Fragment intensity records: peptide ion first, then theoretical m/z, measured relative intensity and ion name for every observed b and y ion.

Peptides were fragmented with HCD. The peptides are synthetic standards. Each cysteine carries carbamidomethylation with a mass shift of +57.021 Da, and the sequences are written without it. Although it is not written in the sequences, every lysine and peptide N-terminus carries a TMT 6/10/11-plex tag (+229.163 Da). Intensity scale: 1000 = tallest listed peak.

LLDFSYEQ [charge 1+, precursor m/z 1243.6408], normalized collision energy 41
<pre>
147.076:10 (y1),
343.254:580 (b1),
456.338:200 (b2),
571.365:1000 (b3),
718.434:100 (b4),
805.466:60 (b5)
</pre>

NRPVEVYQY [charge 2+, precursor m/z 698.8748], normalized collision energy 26
<pre>
182.081:30 (y1),
310.140:70 (y2),
344.213:10 (b1),
348.721:10 (b4²⁺),
413.243:120 (b5²⁺),
462.777:90 (b6²⁺),
473.203:30 (y3),
500.314:50 (b2),
544.309:250 (b7²⁺),
608.338:1000 (b8²⁺),
696.435:20 (b4),
825.478:100 (b5),
897.435:20 (y7),
924.546:110 (b6),
1053.536:20 (y8),
1087.610:210 (b7),
1215.668:40 (b8)
</pre>

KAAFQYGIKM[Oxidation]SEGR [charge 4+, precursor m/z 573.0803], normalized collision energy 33
<pre>
175.119:292 (y1),
232.140:1000 (y2),
294.218:250 (b1²⁺),
329.736:271 (b2²⁺),
361.183:104 (y3),
365.255:562 (b3²⁺),
438.789:354 (b4²⁺),
448.215:42 (y4),
476.758:42 (y6²⁺),
502.818:750 (b5²⁺),
561.811:104 (y8²⁺),
565.690:542 (b9³⁺),
584.350:271 (b6²⁺),
612.861:417 (b7²⁺),
614.702:83 (b10³⁺),
643.342:83 (y9²⁺),
643.713:83 (b11³⁺),
658.465:42 (b2),
669.403:188 (b8²⁺),
686.727:417 (b12³⁺),
705.734:125 (b13³⁺),
707.372:104 (y10²⁺),
729.502:42 (b3),
780.906:104 (y11²⁺),
851.943:62 (y13²⁺)
</pre>

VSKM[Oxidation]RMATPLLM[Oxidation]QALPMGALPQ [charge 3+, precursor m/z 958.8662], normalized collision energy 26
<pre>
147.076:52 (y1),
244.129:1000 (y2),
357.213:86 (y3),
690.399:17 (b8²⁺),
713.365:69 (y7),
795.467:34 (b10²⁺),
852.009:17 (b11²⁺),
925.527:17 (b12²⁺),
989.556:17 (b13²⁺),
1025.075:103 (b14²⁺),
1081.617:431 (b15²⁺),
1195.663:34 (b17²⁺),
1224.174:17 (b18²⁺),
1259.693:241 (b19²⁺),
1316.235:552 (b20²⁺)
</pre>